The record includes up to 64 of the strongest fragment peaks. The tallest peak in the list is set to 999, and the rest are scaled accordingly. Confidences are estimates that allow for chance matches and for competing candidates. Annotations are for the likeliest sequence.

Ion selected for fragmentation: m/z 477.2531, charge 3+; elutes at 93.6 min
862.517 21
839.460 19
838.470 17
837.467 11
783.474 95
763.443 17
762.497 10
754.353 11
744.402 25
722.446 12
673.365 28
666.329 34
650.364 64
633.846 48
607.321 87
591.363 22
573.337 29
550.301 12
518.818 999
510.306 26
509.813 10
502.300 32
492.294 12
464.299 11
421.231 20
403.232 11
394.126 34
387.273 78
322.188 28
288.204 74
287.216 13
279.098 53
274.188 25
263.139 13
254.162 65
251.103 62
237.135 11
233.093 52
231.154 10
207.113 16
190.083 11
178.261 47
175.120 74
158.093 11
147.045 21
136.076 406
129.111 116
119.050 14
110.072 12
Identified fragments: 175.120 (y(1) +R), 274.188 (y(2) +V), 387.273 (y(3) +I), 502.300 (y(4) +D), 573.337 (y(5) +A), 783.474 (y(7) +PI), 518.818 (y(9)++ +PR), 633.846 (y(11)++ +DD), 279.098 (b(2) +YD), 394.126 (b(3) +D), 158.093 (y(1)-NH3), 509.813 (y(9)-H2O++), 510.306 (y(9)-NH3++), 251.103 (a(2)), 254.162 (int(PR)), 464.299 (int(PRPI)), 650.364 (int(PRPIAD)), 136.076 (Imm-Y)
Peptide call: YDDPRPIADIVR
Conf.: 0.99
Modifications: none | Elemental formula: C63H100N18O20 | Theoretical neutral mass: 1428.7361 Da | Precursor error: +0.9 ppm | Matched intensity: 73% | Backbone bonds with an ion: 9 of 11 | Species: Rhizobium etli | Measured neutral mass: 1428.737 Da | Order not shown by the fragments: P4-R5, P6-I7

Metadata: The sample is from Rhizobium etli CFN 42. Comparative proteomics of Rhizobium etli CFN42 grown free-living for 6 h in ammonium-succinate minimal medium versus bacteroids isolated from Phaseolus vulgaris nodules at 18 days post-inoculation. Protein profiles were used to identify condition-specific isoenzymes and to infer transcriptional regulatory networks for each state. Recorded for this sample: strain: CFN42; material: free-living cells; setting: free-living culture; time: 6 h growth; medium: minimal medium with ammonium chloride and succinate. Proteins were subjected to digestion with trypsin. The mass spectrometer used was LTQ, with HCD as the fragmentation method.